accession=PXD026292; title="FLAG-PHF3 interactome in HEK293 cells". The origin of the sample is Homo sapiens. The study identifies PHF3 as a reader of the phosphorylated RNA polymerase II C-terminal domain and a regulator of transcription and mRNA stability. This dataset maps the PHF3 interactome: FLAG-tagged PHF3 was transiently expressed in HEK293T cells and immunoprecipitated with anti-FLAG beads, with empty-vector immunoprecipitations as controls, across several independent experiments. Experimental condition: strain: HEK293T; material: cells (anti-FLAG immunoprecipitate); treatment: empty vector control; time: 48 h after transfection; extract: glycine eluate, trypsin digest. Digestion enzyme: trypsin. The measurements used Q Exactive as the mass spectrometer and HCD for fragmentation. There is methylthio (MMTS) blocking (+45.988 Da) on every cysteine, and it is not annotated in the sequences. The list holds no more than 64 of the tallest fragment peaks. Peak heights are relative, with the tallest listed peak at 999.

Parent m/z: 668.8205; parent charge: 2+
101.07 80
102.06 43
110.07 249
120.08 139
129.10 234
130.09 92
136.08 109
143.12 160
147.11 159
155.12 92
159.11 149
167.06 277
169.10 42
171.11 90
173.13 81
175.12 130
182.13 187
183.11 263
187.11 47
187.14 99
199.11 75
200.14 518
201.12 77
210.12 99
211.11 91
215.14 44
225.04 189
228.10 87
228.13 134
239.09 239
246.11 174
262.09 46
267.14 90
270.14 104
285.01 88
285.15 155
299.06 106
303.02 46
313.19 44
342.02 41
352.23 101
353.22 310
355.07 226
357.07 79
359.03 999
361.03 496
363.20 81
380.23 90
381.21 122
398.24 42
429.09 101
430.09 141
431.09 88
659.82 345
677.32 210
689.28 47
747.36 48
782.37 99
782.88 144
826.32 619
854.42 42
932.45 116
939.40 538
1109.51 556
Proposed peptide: QVGIICGQESTR (prob. 99%)
Modified residues: only the fixed ones
Chemical formula: C53H93N17O19S2
Mass error: -0.8 ppm
Matched intensity: 36%
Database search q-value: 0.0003
Protein match: TGF-beta-activated kinase 1 and MAP3K7-binding protein 1 (TAB1, Q15750)
Position in protein: 230-241
Protein's organism: Homo sapiens
Observed mass: 1335.626 Da
Order not shown by the fragments: Q1-V2, G7-E9, S10-T11
Assigned peaks: 826.32 y7; 1109.51 y10; 939.40 y8; 200.14 a2; 659.82 prec-H2O(2+); 677.32 y6; 285.15 b3; 228.13 b2; 175.12 y1; 381.21 b4-NH3; 210.12 b2-H2O; 211.11 b2-NH3; 267.14 b3-H2O; 380.23 b4-H2O; 363.20 y3; 101.07 a1; 102.06 immonium E; 398.24 b4